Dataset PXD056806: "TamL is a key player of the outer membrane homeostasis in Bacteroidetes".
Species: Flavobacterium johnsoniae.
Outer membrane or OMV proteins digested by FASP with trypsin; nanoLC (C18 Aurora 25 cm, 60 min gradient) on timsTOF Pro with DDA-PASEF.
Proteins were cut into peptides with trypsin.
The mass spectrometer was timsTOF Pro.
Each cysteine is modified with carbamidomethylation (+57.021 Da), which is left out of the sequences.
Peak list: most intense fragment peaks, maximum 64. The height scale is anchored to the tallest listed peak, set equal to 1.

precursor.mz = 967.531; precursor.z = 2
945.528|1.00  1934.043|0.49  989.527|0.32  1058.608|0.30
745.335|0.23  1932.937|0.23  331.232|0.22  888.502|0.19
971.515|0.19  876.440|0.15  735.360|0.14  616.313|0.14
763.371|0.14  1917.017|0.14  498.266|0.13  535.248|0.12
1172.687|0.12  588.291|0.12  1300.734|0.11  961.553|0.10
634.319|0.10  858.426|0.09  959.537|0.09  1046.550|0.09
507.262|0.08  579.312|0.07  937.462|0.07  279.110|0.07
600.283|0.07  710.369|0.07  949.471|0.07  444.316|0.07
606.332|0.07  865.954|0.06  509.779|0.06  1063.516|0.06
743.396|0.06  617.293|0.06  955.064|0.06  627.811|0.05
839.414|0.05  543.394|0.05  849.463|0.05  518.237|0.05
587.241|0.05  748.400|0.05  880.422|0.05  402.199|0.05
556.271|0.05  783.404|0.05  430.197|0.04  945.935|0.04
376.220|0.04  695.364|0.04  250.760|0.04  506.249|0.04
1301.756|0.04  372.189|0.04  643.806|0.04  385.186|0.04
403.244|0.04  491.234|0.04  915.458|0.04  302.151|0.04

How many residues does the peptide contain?
Length: 18 residues.

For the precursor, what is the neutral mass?
From (m/z − 1.00728) × 2 we get 1933.047 Da.

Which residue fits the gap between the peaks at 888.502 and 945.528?
The distance between the peaks is 57.026, which fits the residue mass of glycine (G), 57.021.

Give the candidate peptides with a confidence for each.
  GLYNSVELLGN[Deamidated]TEVILAK (prob. 90%)

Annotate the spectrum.
331.232 [y3], 444.316 [y4], 535.248 [b5], 543.394 [y5], 616.313 [b6-H2O], 617.293 [b6-NH3], 634.319 [b6], 763.371 [b7], 858.426 [b8-H2O], 876.440 [b8], 888.502 [y8], 945.528 [y9], 971.515 [b9-H2O], 989.527 [b9], 1046.550 [b10], 1058.608 [y10], 1300.734 [y12], 1934.043 [precursor]

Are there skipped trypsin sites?
None were missed.

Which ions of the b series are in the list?
b5, b6, b7, b8, b9 and b10.

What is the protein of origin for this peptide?
Starch-binding associating with outer membrane (SAMN05444388_102377, A0A1M5J402), residues 265 to 282; it is shared, with other genes numbering 1.